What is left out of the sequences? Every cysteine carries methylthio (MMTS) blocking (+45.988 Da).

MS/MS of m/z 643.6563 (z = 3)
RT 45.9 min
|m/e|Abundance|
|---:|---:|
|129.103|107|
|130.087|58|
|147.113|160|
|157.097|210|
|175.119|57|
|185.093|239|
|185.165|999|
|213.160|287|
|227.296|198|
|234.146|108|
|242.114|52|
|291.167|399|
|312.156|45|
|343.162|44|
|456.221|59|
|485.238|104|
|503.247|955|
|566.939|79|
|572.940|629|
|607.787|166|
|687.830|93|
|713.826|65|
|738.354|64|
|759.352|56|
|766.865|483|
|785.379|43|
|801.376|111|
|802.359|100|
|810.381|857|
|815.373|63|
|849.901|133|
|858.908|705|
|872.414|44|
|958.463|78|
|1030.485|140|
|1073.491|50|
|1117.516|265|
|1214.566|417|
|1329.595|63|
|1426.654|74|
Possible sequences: {"VIPSGTSTLDRPSDPDGSK": "confident"}
Mods: none
Formula: C80H133N23O32
Bonds covered: 12 of 18
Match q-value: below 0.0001
Observed mass: 1927.947 Da
Interpreted peaks: 129.103 -> y1-18; 130.087 -> y1-17; 147.113 -> y1; 157.097 -> internal-PS-28; 185.093 -> internal-PS; 185.165 -> a2; 213.160 -> b2; 234.146 -> y2; 242.114 -> internal-PSG; 291.167 -> y3; 343.162 -> internal-PSGT; 456.221 -> internal-DRPS; 485.238 -> y5-18; 503.247 -> y5; 572.940 -> y17^3; 687.830 -> y13^2; 738.354 -> y14^2; 766.865 -> y15^2; 801.376 -> y16-18^2; 802.359 -> y8; 810.381 -> y16^2; 849.901 -> y17-18^2; 858.908 -> y17^2; 958.463 -> y9; 1073.491 -> y10

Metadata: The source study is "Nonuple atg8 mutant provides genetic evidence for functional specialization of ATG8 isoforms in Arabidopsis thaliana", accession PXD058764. In terms of species, the sample is from Arabidopsis thaliana. Recorded for this sample: strain: Col-0; material: seedlings, 7-day-old; extract: streptavidin pull-down of biotinylated proteins, on-bead trypsin digest. The peptides come from proteins digested with trypsin. The peptide ions were fragmented by HCD; the mass spectrometer was Orbitrap Exploris 480.